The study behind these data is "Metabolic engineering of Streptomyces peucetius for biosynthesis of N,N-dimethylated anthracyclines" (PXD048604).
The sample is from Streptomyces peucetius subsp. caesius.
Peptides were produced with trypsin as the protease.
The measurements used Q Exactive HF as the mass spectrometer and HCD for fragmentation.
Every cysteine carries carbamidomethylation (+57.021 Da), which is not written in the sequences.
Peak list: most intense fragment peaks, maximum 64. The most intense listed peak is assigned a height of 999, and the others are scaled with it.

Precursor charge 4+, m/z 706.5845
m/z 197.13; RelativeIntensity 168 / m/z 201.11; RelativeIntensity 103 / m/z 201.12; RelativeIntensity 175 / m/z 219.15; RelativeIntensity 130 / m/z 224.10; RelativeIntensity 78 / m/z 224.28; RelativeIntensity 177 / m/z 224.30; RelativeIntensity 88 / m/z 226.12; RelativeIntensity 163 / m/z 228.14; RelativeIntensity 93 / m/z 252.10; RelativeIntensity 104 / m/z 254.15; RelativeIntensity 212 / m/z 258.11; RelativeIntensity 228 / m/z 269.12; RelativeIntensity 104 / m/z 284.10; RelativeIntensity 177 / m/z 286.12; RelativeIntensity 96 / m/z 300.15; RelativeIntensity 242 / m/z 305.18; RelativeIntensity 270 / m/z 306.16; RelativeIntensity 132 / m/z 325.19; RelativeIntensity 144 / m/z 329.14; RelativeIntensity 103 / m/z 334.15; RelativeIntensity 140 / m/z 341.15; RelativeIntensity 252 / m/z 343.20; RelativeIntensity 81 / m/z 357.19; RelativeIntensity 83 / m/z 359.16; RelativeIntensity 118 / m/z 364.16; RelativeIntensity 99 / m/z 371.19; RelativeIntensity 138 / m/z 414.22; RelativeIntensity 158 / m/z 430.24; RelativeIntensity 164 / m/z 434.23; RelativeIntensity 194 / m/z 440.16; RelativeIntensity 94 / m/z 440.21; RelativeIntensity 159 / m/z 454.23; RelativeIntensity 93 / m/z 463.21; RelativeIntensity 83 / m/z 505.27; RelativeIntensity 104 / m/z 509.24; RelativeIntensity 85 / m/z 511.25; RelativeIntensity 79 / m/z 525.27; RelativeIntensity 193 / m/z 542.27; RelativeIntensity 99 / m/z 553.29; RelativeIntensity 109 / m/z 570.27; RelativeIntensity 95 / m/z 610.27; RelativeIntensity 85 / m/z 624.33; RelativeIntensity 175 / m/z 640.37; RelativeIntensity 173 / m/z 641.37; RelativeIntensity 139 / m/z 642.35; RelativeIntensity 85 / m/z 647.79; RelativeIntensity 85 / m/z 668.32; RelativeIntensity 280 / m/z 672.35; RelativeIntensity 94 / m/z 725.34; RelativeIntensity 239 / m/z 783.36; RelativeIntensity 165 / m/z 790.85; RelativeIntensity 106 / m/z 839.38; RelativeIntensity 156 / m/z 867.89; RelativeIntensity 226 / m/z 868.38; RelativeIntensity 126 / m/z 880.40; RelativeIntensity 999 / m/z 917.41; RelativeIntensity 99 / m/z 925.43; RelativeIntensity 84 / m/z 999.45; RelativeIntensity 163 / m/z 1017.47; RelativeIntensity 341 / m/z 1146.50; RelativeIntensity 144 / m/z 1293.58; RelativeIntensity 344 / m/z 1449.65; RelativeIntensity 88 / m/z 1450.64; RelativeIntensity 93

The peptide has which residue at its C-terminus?
It is lysine (K).

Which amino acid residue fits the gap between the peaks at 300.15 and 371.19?
The observed gap, 71.04, agrees with the residue mass of alanine (A), 71.04.

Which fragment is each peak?
305.18 y3, 434.23 y4, 505.27 y5, 668.32 y6, 783.36 y7, 880.40 y8, 1017.47 y9, 509.24 y9^2, 1146.50 y10, 1293.58 y11, 1449.65 y13, 725.34 y13^2, 790.85 y14^2, 839.38 y15^2, 867.89 y16^2, 300.15 b3, 371.19 b4, 642.35 b7, 999.45 y9-18, 525.27 b6-18, 624.33 b7-18, 343.20 a4, 201.12 int. TV, 258.11 int. ADA, 269.12 int. NGP, 286.12 int. GPM, 306.16 int. FW-28, 329.14 int. ADAA, 334.15 int. FW, 359.16 int. DAAT

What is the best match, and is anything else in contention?
LADAATVFWNGPMGVFEHPDYAEGTK - almost certain

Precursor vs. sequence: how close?
The calculated m/z comes out at 706.5825, for an error of +2.8 ppm.

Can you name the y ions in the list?
y3, y4, y5, y6, y7, y8, y9, y10, y11, y13, y14, y15 and y16.